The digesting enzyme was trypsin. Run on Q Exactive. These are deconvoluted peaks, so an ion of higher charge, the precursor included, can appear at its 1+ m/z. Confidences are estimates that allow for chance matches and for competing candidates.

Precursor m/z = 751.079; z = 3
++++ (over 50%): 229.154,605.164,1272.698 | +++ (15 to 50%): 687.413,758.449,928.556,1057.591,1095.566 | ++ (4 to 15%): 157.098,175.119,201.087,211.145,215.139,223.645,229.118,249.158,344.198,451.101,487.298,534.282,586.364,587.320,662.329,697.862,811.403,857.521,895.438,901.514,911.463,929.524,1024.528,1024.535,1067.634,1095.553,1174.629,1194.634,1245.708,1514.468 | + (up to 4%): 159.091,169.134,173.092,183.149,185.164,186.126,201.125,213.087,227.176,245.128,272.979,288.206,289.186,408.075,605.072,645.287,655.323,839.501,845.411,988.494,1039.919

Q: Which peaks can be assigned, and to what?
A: y1 175.119, y2 288.206, y4 487.298, y5 586.364, b6 655.323, b14++ 662.329, y6 687.413, b15++ 697.862, y7 758.449, y8-H2O 839.501, y8 857.521, y9 928.556, b11 1024.528, y10 1057.591, b12 1095.566, b13 1194.634

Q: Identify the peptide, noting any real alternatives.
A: SM[Oxidation]IGHLLGAAGAVEAVATVQAIR, probability 95%